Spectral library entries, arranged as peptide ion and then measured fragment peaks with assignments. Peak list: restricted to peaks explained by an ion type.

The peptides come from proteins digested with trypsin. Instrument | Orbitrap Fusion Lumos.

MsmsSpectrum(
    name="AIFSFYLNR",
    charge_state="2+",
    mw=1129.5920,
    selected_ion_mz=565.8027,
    peak_mz=[946.479, 929.457, 928.471, 799.411, 782.389, 781.401, 712.378, 548.283, 402.247, 398.172, 385.221, 332.198, 289.162, 272.136, 235.108, 207.113, 185.129, 175.119, 158.092, 157.134, 136.076, 120.081],
    rel=[999, 59, 48, 659, 29, 24, 354, 35, 87, 22, 22, 22, 32, 35, 58, 67, 162, 62, 55, 398, 36, 270],
    annotation=["y7", "y7-NH3", "y7-H2O", "y6", "y6-NH3", "y6-H2O", "y5", "b5-H2O", "y3", "internal SFY", "y3-NH3", "b3", "y2", "y2-NH3", "internal FS", "internal FS-CO", "b2", "y1", "y1-NH3", "a2", "imm. Y", "imm. F"]
)
Confidence in the match: 0.99

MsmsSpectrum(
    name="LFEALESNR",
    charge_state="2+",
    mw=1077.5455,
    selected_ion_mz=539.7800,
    peak_mz=[965.469, 948.443, 818.398, 800.389, 689.357, 672.337, 618.320, 601.298, 505.237, 488.215, 487.227, 461.240, 390.203, 376.195, 359.168, 348.156, 314.171, 289.162, 277.118, 272.135, 261.160, 249.124, 243.134, 233.165, 201.087, 175.119, 120.080],
    rel=[265, 13, 999, 140, 561, 20, 285, 14, 230, 18, 25, 25, 53, 148, 29, 50, 17, 16, 63, 18, 194, 54, 15, 461, 21, 77, 282],
    annotation=["y8", "y8-NH3", "y7", "y7-H2O", "y6", "y6-NH3", "y5", "y5-NH3", "y4", "y4-NH3", "y4-H2O", "b4", "b3", "y3", "y3-NH3", "internal FEA", "internal EAL", "y2", "internal FE", "y2-NH3", "b2", "internal FE-CO", "internal LE", "a2", "internal EA", "y1", "imm. F"]
)
Confidence in the match: 0.99

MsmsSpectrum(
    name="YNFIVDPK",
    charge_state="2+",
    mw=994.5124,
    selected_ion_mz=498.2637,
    peak_mz=[832.455, 815.428, 718.412, 571.345, 458.261, 425.182, 408.156, 375.203, 359.192, 278.114, 262.119, 261.160, 261.087, 250.118, 244.165, 234.123, 233.165, 226.155, 147.112, 136.076, 130.086, 129.102, 120.080],
    rel=[93, 49, 210, 118, 106, 120, 29, 66, 66, 323, 48, 79, 102, 51, 999, 35, 98, 120, 91, 572, 24, 93, 62],
    annotation=["y7", "y7-NH3", "y6", "y5", "y4", "b3", "b3-NH3", "internal NFI", "y3", "b2", "internal NF", "internal FI", "b2-NH3", "a2", "y2", "internal NF-CO", "internal FI-CO", "y2-H2O", "y1", "imm. Y", "y1-NH3", "y1-H2O", "imm. F"]
)
Confidence in the match: 0.99